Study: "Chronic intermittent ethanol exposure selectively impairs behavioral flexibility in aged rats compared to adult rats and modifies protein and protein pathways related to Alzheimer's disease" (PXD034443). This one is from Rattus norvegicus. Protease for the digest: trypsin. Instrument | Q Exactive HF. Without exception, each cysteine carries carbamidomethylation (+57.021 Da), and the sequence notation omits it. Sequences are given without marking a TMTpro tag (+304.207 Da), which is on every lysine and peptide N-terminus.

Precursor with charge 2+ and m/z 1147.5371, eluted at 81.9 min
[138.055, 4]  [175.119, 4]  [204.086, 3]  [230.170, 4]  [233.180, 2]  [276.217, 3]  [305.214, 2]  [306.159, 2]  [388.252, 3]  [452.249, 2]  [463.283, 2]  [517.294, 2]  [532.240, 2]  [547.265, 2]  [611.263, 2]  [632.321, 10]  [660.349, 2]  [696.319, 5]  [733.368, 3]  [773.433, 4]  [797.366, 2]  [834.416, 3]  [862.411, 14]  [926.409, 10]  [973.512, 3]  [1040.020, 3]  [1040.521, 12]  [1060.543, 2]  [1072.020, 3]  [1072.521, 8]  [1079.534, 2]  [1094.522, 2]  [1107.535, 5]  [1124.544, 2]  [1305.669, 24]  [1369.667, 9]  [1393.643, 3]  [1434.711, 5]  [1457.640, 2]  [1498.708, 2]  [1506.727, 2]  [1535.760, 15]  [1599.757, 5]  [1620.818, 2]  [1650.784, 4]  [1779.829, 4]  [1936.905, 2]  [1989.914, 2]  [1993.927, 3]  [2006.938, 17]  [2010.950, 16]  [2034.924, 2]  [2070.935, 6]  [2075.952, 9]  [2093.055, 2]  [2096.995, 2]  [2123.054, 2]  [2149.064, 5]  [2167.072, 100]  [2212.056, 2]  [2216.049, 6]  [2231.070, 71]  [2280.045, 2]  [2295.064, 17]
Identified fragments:
b5-CH4SO+: 862.41
b5+: 926.41
b3-CH4SO+: 632.32
b3+: 696.32
y7-CH4SO+: 773.43
y1+: 175.12
b4-CH4SO+: 733.37
b10-CH4SO+: 1393.64
y9-CH4SO+: 973.51
cleaved tag: 305.21
b1+: 452.25
y10-CH4SO+: 1060.54
b2-CH4SO+: 517.29
b11-CH4SO+: 1506.73
b10+: 1457.64
y5-CH4SO+: 547.27
b4+: 797.37
y2+: 306.16
y10+: 1124.54
y5+: 611.26
y6-CH4SO+: 660.35
Proposed sequence: M[Oxidation]EDTEPFSAELLSAM[Oxidation]MR - very likely
PTMs: oxidation on M1 and oxidation on M15; Calculated monoisotopic mass: 2293.0601 Da; Precursor error: -0.2 ppm; Cleavages seen: 9 of 16; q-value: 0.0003; Source protein: Guanine nucleotide-binding protein G(o) subunit alpha (Gnao1, P59215); Protein positions: 114-130; Taxon: Rattus norvegicus; Measured neutral mass: 2293.060 Da; Residues whose order the peaks leave open: E2-D3, P6-F7, S8-E10, S13-M15